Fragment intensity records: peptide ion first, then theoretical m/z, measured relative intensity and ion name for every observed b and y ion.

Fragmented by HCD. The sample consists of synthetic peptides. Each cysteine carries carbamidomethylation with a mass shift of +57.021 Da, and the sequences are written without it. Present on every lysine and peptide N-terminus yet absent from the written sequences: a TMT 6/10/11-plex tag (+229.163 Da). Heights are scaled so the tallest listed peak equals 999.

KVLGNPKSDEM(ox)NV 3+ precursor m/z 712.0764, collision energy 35
485.826 [999] = b5++
400.294 [726] = b3++
343.752 [590] = b2++
814.011 [500] = b9++
878.532 [500] = b10++
970.645 [454] = b5
428.805 [363] = b4++
294.218 [227] = b1++
587.428 [227] = b1
232.129 [182] = y2
756.497 [136] = b8++
799.581 [136] = b3
379.165 [91] = y3
582.792 [91] = y8++
686.497 [91] = b2
856.602 [91] = b4
1164.577 [91] = y8

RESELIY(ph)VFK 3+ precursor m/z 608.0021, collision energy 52
366.198 [999] = b4++
376.276 [669] = y1
731.389 [569] = b4
523.344 [519] = y2
422.740 [240] = b5++
844.473 [180] = b5
193.639 [160] = b1++
301.677 [160] = b3++
386.271 [140] = b1
622.413 [130] = y3
258.161 [120] = b2++
479.282 [90] = b6++
602.346 [90] = b3
515.314 [70] = b2
957.557 [50] = b6
865.442 [30] = y4

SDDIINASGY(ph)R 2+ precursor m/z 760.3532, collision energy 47
547.256 [999] = b3
660.340 [290] = b4
175.119 [270] = y1
432.229 [200] = b2
773.424 [80] = b5
317.202 [70] = b1
562.202 [60] = y4
633.239 [60] = y5
887.467 [50] = b6
973.450 [50] = y8
747.282 [40] = y6
418.149 [30] = y2
860.366 [30] = y7
1088.477 [20] = y9

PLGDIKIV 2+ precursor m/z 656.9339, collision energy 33
598.394 [999] = b7++
612.355 [909] = b4
701.512 [799] = y4
541.852 [689] = b6++
873.561 [350] = y6
440.307 [280] = b2
725.440 [210] = b5
588.428 [200] = y3
986.645 [110] = y7
497.328 [90] = b3
816.539 [90] = y5
231.170 [70] = y2

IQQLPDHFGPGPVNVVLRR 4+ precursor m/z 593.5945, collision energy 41
599.371 [999] = b3
582.354 [889] = y11++
471.313 [659] = b2
655.888 [509] = y12++
175.119 [500] = y1
712.456 [500] = b4
924.535 [360] = b6
343.254 [350] = b1
553.843 [350] = y10++
724.418 [270] = y13++
710.383 [200] = b11++
531.301 [190] = b7++
476.806 [140] = y8++
830.458 [130] = y15++
633.346 [110] = b9++
505.317 [100] = y9++
543.373 [70] = y4
444.304 [60] = y3
604.835 [50] = b8++
756.484 [50] = y6
781.931 [50] = y14++
331.220 [40] = y2
483.281 [40] = y13+++
642.441 [40] = y5
321.724 [30] = y5++
378.746 [30] = y6++
428.280 [30] = y7++
952.605 [30] = y8
1009.627 [30] = y9
1163.701 [30] = y11
272.190 [20] = y4++
521.623 [20] = y14+++
553.974 [20] = y15+++
634.355 [20] = y17+++
1061.594 [20] = b7
855.552 [10] = y7
1106.679 [10] = y10

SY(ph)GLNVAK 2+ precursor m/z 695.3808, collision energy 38
376.276 [999] = y1
447.313 [759] = y2
317.202 [420] = b1
844.380 [300] = b5
546.381 [290] = y3
660.424 [260] = y4
943.449 [220] = b6
1014.486 [180] = b7
730.337 [140] = b4
560.232 [130] = b2
617.253 [130] = b3
830.530 [130] = y6
773.508 [50] = y5
1073.559 [50] = y7
537.283 [30] = y7++

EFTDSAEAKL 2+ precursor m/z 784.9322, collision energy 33
722.356 [999] = b4
847.509 [899] = y6
719.385 [779] = b9++
359.213 [689] = b1
560.397 [470] = y3
506.281 [370] = b2
1009.468 [340] = b7
1210.652 [280] = y9
489.360 [230] = y2
880.425 [220] = b6
689.440 [190] = y4
1063.583 [190] = y8
760.477 [180] = y5
962.536 [180] = y7
607.329 [170] = b3
809.388 [160] = b5
1080.505 [160] = b8

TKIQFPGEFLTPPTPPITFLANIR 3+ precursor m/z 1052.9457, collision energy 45
465.313 [999] = b4++
929.618 [749] = b4
680.405 [679] = b8++
538.847 [609] = b5++
1141.673 [579] = y10
688.476 [509] = b2
1044.620 [500] = y9
834.483 [430] = y7
615.884 [410] = b7++
801.560 [370] = b3
1076.687 [310] = b5
1436.826 [300] = y13
175.119 [240] = y1
1339.773 [240] = y12
401.284 [220] = b3++
571.340 [220] = y10++
733.436 [200] = y6
344.742 [170] = b2++
947.567 [170] = y8
586.367 [150] = y5
473.283 [140] = y4
753.940 [130] = b9++
1359.804 [130] = b8
331.218 [120] = b1
1242.720 [100] = y11
587.373 [70] = b6++
288.203 [60] = y2
402.246 [60] = y3
1230.761 [50] = b7
522.814 [40] = y9++
670.390 [20] = y12++
1537.874 [20] = y14

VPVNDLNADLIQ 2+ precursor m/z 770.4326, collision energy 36
754.430 [999] = b5
1167.621 [699] = b9
329.239 [420] = b1
867.514 [330] = b6
147.076 [300] = y1
525.360 [260] = b3
639.403 [190] = b4
260.160 [140] = y2
981.557 [120] = b7
1280.705 [120] = b10
1052.594 [40] = b8
1393.789 [20] = b11
426.291 [10] = b2

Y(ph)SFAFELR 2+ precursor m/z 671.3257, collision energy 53
175.119 [999] = y1
288.203 [470] = y2
560.232 [360] = b2
707.300 [320] = b3
473.200 [310] = b1
778.337 [160] = b4
635.351 [40] = y5
417.246 [30] = y3
564.314 [20] = y4
925.406 [20] = b5
869.452 [10] = y7

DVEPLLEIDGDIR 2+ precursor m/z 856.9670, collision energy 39
288.203 [999] = y2
573.308 [320] = b3
345.197 [300] = b1
460.251 [260] = y4
175.119 [180] = y1
444.266 [140] = b2
783.445 [130] = b5
1140.626 [130] = y10
896.529 [70] = b6
1025.572 [70] = b7
670.361 [50] = b4
1368.737 [50] = y12
1425.731 [50] = b11
688.362 [40] = y6
1253.683 [40] = b9
1269.668 [30] = y11
817.405 [20] = y7
930.489 [20] = y8
1138.656 [20] = b8
575.278 [10] = y5

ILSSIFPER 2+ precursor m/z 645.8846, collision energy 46
175.119 [999] = y1
630.402 [739] = b4
343.254 [569] = b1
543.370 [440] = b3
456.338 [300] = b2
401.214 [280] = y3
743.486 [170] = b5
548.283 [140] = y4
948.515 [130] = y8
835.431 [110] = y7
661.367 [60] = y5
748.399 [50] = y6
890.555 [50] = b6
304.162 [30] = y2

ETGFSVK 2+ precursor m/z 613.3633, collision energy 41
376.276 [999] = y1
359.213 [719] = b1
664.350 [480] = b4
751.382 [480] = b5
867.514 [480] = y6
562.376 [420] = y3
850.451 [370] = b6
766.466 [330] = y5
517.282 [300] = b3
460.260 [270] = b2
475.344 [160] = y2
709.445 [130] = y4